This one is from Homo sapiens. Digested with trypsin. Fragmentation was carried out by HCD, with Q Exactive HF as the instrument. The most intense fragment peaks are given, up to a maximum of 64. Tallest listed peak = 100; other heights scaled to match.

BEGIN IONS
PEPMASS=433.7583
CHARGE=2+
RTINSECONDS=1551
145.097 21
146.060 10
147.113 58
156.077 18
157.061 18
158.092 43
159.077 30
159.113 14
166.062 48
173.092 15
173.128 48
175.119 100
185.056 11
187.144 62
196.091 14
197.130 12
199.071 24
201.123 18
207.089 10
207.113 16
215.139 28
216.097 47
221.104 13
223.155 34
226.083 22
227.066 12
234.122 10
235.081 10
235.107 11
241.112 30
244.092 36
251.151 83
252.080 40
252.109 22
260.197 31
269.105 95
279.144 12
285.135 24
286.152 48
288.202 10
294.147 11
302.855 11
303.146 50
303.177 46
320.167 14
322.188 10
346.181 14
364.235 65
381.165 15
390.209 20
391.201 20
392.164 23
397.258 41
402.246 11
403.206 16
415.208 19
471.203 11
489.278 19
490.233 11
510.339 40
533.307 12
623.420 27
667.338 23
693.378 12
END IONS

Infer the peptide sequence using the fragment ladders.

The uncharged mass of the precursor at m/z 433.7583 (2+) is 865.502 Da.

The y ladder begins at 19.018 (water plus a proton) and is read from the C-terminus:
y1 147.113: +128.095 = K
y2 260.197: +113.084 = L/I
y3 397.258: +137.061 = H
y4 510.339: +113.081 = L/I
y5 623.420: +113.081 = L/I
From the last y ion up to MH+: 243.09 = a gap, perhaps D + Q, or E + N, or G + W

These singly charged ions give only part of the sequence: <gap 243.09>LLHLK. Leu and Ile weigh the same, so both are written L.

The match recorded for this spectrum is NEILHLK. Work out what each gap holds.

243.09 = NE (calculated 243.086)
Whole peptide: calculated 865.502 Da, measured 865.502.

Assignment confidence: probable, 95%
Fragment assignments:
mz,ion
147.113,y1
216.097,a2
226.083,b2-H2O
227.066,b2-NH3
244.092,b2
260.197,y2
397.258,y3
510.339,y4
623.420,y5